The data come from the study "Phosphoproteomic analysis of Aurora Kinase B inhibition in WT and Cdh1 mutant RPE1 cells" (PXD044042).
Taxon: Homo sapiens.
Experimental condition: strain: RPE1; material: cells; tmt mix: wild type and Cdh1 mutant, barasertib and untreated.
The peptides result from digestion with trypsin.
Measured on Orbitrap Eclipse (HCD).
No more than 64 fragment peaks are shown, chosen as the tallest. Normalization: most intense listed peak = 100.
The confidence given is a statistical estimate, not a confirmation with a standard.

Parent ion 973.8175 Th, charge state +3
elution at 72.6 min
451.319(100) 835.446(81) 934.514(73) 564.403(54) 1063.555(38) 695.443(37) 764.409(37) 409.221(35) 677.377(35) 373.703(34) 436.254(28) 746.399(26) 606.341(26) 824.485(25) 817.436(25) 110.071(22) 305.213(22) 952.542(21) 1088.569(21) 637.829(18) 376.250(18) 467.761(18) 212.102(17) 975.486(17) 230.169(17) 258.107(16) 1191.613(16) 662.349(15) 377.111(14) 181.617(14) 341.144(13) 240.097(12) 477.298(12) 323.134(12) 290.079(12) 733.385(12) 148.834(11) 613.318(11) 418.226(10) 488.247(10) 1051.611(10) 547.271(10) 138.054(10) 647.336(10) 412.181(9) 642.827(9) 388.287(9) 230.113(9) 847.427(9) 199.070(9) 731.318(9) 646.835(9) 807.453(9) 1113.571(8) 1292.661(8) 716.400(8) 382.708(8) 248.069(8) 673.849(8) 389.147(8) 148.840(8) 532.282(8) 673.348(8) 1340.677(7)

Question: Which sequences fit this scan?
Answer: [TMTpro]-ATEASAVEQTAESC[Carbamidomethyl]EVQEMLK[TMTpro], highly likely, 90%

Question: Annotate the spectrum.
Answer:
* 451.319 = y1
* 564.403 = y2
* 695.443 = y3
* 824.485 = y4
* 952.542 = y5
* 1051.611 = y6
* 1340.677 = y8
* 376.250 = b1
* 477.298 = b2
* 606.341 = b3
* 677.377 = b4
* 764.409 = b5
* 835.446 = b6
* 934.514 = b7
* 1063.555 = b8
* 1191.613 = b9
* 1292.661 = b10
* 807.453 = y4-NH3
* 746.399 = b5-H2O
* 817.436 = b6-H2O
* 212.102 = int. QT-H2O
* 230.113 = int. QT
* 240.097 = int. EQ-H2O
* 248.069 = int. SC[Carbamidomethyl]
* 258.107 = int. EQ
* 290.079 = int. C[Carbamidomethyl]E
* 377.111 = int. ESC[Carbamidomethyl]
* 389.147 = int. C[Carbamidomethyl]EV
* 305.213 = tag ion

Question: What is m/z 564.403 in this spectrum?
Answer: Ion: y2. m/z: 564.403. Corresponds to the last 2 residues (LK), charge 1+.